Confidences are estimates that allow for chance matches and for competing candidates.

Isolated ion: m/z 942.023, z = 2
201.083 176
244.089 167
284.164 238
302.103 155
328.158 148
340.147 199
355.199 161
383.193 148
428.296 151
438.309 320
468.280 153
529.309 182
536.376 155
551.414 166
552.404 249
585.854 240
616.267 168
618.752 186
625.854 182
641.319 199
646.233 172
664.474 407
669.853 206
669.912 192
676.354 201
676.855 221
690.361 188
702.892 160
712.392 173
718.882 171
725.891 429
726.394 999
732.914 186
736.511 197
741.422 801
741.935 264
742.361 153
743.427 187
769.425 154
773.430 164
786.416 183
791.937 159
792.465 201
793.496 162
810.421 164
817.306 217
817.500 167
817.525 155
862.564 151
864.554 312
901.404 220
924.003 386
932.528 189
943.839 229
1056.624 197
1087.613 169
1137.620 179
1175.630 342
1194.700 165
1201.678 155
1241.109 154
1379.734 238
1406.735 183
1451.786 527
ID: KPLVIIAEDVDGEALSTL (confidence 0.70)
Measured neutral mass: 1882.031 Da
Ion assignments:
201.083 176 none
244.089 167 none
284.164 238 none
302.103 155 none
328.158 148 none
340.147 199 none
355.199 161 none
383.193 148 none
428.296 151 none
438.309 320 b4
468.280 153 none
529.309 182 none
536.376 155 none
551.414 166 none
552.404 249 none
585.854 240 none
616.267 168 none
618.752 186 none
625.854 182 b12²⁺
641.319 199 none
646.233 172 none
664.474 407 b6
669.853 206 none
669.912 192 none
676.354 201 none
676.855 221 none
690.361 188 y7
702.892 160 none
712.392 173 none
718.882 171 none
725.891 429 b14²⁺
726.394 999 none
732.914 186 none
736.511 197 none
741.422 801 none
741.935 264 none
742.361 153 none
743.427 187 none
769.425 154 none
773.430 164 b15-H2O²⁺
786.416 183 none
791.937 159 none
792.465 201 none
793.496 162 none
810.421 164 none
817.306 217 none
817.500 167 none
817.525 155 none
862.564 151 none
864.554 312 b8
901.404 220 none
924.003 386 none
932.528 189 none
943.839 229 none
1056.624 197 none
1087.613 169 none
1137.620 179 none
1175.630 342 none
1194.700 165 none
1201.678 155 none
1241.109 154 none
1379.734 238 b13
1406.735 183 none
1451.786 527 none

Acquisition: Organism: Homo sapiens. Sample conditions: strain: FreeStyle 293-F; material: cells; treatment: glucagon (1-29); dose: 1 µM; time: 10 min. Digestion enzyme: trypsin.